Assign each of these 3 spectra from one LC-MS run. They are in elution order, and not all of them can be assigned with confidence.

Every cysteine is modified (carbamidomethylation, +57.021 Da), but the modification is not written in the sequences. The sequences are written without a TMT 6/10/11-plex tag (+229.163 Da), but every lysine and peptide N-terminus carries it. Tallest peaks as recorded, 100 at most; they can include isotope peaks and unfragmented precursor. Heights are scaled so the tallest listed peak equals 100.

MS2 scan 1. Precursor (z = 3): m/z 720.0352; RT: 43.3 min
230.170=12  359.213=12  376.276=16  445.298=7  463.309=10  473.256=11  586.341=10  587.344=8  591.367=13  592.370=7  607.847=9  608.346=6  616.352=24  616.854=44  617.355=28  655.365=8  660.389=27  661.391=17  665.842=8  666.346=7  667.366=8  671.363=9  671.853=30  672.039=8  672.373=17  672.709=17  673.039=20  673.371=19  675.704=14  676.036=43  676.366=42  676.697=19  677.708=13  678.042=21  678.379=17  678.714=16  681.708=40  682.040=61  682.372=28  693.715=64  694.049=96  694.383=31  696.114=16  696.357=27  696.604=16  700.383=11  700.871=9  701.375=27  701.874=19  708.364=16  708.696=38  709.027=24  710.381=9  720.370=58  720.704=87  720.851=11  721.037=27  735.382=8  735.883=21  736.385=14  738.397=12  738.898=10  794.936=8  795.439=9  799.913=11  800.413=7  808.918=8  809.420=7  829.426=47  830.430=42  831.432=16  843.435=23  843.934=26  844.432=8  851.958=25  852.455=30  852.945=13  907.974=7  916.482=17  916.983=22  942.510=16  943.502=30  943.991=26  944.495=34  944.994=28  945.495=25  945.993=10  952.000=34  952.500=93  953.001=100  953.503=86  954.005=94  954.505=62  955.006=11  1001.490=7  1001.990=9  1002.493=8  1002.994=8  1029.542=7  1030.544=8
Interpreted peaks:
230.170 tag ion
359.213 b1
376.276 y1
445.298 y2-H2O
463.309 y2
473.256 b2
586.341 b3
587.344 b3 M+1
591.367 y3
592.370 y3 M+1
616.352 y9-H3PO4++
660.389 y4-H3PO4
661.391 y4-H3PO4 M+1
700.383 b4
700.871 b10++
735.382 b11-H3PO4++
829.426 b5
830.430 b5 M+1
831.432 b5 M+2
942.510 b6
1029.542 b7
1030.544 b7 M+1
Proposed peptide: ENINEISTNRS(+79.97)QSK
Confidence: confident
Modified residues: phosphorylation on S11
Explained intensity: 14%
Bond coverage: 11 of 13

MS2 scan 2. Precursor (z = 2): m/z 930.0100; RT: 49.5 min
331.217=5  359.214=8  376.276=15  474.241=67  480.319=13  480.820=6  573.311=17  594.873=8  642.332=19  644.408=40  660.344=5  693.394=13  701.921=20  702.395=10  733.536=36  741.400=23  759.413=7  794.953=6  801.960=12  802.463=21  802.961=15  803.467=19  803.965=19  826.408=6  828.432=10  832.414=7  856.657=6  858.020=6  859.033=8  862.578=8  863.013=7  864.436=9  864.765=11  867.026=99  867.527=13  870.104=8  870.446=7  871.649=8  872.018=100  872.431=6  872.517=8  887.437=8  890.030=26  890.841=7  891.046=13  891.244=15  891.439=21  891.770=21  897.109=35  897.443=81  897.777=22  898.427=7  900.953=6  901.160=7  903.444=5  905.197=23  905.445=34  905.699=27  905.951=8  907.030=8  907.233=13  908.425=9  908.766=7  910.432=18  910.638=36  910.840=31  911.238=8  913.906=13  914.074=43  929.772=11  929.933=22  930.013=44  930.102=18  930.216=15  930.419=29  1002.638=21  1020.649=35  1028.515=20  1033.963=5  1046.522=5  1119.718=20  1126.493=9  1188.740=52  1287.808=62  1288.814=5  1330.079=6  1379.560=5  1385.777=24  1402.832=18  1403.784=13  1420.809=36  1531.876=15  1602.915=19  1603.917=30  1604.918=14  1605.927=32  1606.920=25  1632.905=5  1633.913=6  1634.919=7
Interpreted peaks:
331.217 a1
359.214 b1
376.276 y1
474.241 b2
573.311 b3
594.873 y7-H3PO4++
642.332 b4-H3PO4
644.408 y8-H3PO4++
693.394 y8++
701.921 y9-H3PO4++
733.536 y2
741.400 b5-H3PO4
828.432 b6-H3PO4
862.578 y3
930.013 parent++
1002.638 y5-H2O
1020.649 y5
1028.515 b8-H3PO4
1119.718 y6
1126.493 b8
1188.740 y7-H3PO4
1287.808 y8-H3PO4
1288.814 y8-H3PO4 M+1
1385.777 y8
1402.832 y9-H3PO4
Proposed peptide: EDVS(+79.97)VSAEKK
Confidence: leaning
Also possible: EDVSVS(+79.97)AEKK, doubtful
Positional isomers that this scan does not fully resolve.

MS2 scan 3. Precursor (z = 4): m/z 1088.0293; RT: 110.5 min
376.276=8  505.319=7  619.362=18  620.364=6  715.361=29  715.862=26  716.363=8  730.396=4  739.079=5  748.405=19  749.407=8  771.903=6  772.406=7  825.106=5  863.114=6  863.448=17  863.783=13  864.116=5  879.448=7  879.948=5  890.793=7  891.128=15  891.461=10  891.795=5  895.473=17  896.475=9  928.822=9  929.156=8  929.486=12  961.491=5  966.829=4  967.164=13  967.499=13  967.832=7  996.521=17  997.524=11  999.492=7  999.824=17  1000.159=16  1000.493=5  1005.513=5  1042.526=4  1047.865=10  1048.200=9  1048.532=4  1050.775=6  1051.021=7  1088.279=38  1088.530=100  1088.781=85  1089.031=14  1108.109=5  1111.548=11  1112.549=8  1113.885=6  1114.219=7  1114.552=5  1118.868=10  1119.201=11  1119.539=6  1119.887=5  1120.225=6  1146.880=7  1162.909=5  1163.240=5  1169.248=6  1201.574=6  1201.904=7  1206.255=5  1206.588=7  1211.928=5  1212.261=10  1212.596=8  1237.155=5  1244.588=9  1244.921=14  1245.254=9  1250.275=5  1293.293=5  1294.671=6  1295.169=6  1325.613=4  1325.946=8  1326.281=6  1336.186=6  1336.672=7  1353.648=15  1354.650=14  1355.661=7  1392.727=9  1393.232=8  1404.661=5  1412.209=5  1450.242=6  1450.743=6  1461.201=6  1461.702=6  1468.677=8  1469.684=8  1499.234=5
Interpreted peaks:
376.276 y1
505.319 y2
619.362 y3
620.364 y3 M+1
715.361 b10++
715.862 b10++ M+1
716.363 b10++ M+2
730.396 y4-H2O
748.405 y4
749.407 y4 M+1
771.903 b11++
772.406 b11++ M+1
863.114 b18+++
863.448 b18+++ M+1
863.783 b18+++ M+2
864.116 b18+++ M+3
879.448 b13++
879.948 b13++ M+1
895.473 y5
896.475 y5 M+1
996.521 y6
997.524 y6 M+1
999.492 b21+++
999.824 b21+++ M+1
1000.159 b21+++ M+2
1000.493 b21+++ M+3
1111.548 y7
1112.549 y7 M+1
1353.648 y9
1354.650 y9 M+1
1355.661 y9 M+2
1468.677 y10
1469.684 y10 M+1
Proposed peptide: VREIEESQNDITNVKEEDT(+79.97)IDNQDTFENEK
Confidence: confident
Modified residues: phosphorylation on T19
Explained intensity: 35%
Bond coverage: 13 of 29

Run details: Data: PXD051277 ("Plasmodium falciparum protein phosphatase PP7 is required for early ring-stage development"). Organism(s): Plasmodium falciparum 3D7. The study examines the role of the calcium-dependent phosphatase PP7 in asexual blood-stage Plasmodium falciparum using a rapamycin-inducible DiCre gene disruption line. Schizonts from vehicle (DMSO) and rapamycin-treated PP7-HA:loxP parasites (five replicates each) were pooled into one TMT10plex set for phosphoproteomics, so each run mixes both conditions. Experimental condition: strain: 3D7 DiCre PP7-HA:loxP; material: schizonts (saponin-lysed parasite pellet); medium: RPMI 1640 with Albumax II in human erythrocytes; extract: SMOAC phosphopeptide enrichment, basic reversed-phase fractionation; tmt channels: vehicle (DMSO) vs rapamycin-induced PP7 disruption, 5 each; fraction: fraction 4. Proteolysis was carried out with trypsin. Note that the data were acquired on Orbitrap Eclipse with CID fragmentation.